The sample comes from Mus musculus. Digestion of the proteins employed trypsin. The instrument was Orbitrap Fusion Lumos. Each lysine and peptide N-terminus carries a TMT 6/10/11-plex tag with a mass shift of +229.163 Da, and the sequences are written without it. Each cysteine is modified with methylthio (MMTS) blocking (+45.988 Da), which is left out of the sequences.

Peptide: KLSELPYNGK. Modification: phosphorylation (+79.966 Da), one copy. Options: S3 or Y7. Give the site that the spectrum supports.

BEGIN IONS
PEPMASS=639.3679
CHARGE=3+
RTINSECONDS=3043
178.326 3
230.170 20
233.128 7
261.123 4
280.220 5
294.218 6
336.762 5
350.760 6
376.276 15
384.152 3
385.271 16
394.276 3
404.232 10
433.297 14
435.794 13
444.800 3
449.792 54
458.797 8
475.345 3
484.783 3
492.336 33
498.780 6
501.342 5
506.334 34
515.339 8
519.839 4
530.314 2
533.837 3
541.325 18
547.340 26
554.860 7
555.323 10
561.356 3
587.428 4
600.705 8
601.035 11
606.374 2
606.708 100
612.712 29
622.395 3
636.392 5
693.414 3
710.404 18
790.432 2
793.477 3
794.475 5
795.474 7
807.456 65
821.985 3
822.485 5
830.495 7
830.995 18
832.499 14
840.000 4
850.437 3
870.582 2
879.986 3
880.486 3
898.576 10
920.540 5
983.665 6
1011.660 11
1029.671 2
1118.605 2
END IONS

The modification is on S3: KLS(ph)ELPYNGK. S3 fits y5++ at 404.232, y4 at 710.404 and y5 at 807.456; the alternative, Y7, fails to.

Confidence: 99%
Fragment assignments: 606.71: prec-H3PO4+++, 807.46: y5, 449.79: b4-H3PO4++, 506.33: b5-H3PO4++, 547.34: y3, 230.17: tag ion, 710.40: y4, 385.27: b3-H3PO4++, 376.28: y1, 433.30: y2, 1011.66: b5-H3PO4, 404.23: y5++, 555.32: b5++, 898.58: b4-H3PO4, 554.86: b6-H3PO4++, 233.13: int(PY-CO), 294.22: b1++, 350.76: b2++, 498.78: b4++, 920.54: y6, 636.39: b7-H3PO4++, 587.43: b1, 261.12: int(PY), 693.41: b8-H3PO4++, 790.43: y5-NH3, 530.31: y3-NH3, 1118.61: y8-H3PO4